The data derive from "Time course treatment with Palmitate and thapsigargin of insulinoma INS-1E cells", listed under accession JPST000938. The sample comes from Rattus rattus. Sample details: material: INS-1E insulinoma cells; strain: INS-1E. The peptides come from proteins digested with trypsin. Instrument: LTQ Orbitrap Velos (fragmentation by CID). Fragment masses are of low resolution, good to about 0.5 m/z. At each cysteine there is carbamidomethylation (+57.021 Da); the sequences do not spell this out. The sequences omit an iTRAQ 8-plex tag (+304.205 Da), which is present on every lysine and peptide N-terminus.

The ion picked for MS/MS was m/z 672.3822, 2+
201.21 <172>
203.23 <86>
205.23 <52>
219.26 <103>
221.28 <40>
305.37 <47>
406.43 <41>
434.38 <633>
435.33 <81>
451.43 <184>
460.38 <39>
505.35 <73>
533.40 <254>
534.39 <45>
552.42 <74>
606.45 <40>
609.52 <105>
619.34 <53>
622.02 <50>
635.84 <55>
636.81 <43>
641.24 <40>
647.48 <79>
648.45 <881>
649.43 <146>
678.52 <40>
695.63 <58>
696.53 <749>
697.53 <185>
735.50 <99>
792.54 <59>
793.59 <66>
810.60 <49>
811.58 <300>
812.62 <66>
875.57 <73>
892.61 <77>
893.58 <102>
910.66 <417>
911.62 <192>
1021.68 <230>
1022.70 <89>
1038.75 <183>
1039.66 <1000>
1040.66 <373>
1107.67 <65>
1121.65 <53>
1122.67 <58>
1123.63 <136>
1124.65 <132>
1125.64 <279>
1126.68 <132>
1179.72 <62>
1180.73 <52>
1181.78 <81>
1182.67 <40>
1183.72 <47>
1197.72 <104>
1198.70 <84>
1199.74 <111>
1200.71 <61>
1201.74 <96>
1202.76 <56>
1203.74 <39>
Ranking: {"EVDSGTK": "high, 99%"}
Modified residues: only the fixed ones
Chemical formula: C43[13C]14H98N14[15N]2O20
Theoretical neutral mass: 1342.7554 Da
Error: -4.1 ppm
Matched intensity: 51%
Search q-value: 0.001
Source protein: LIM domain-containing protein 2 (Limd2, Q4KM31)
Location: 120-126
What each peak is: 434.38 is b1, 435.33 is b1 iso1, 451.43 is y1, 505.35 is a2, 533.40 is b2, 552.42 is y2, 609.52 is y3, 648.45 is b3, 649.43 is b3 iso1, 678.52 is y4-18, 696.53 is y4, 697.53 is y4 iso1, 735.50 is b4, 792.54 is b5, 793.59 is y5-18, 811.58 is y5, 812.62 is y5 iso1, 875.57 is b6-18, 892.61 is y6-18, 893.58 is b6, 910.66 is y6, 911.62 is y6 iso1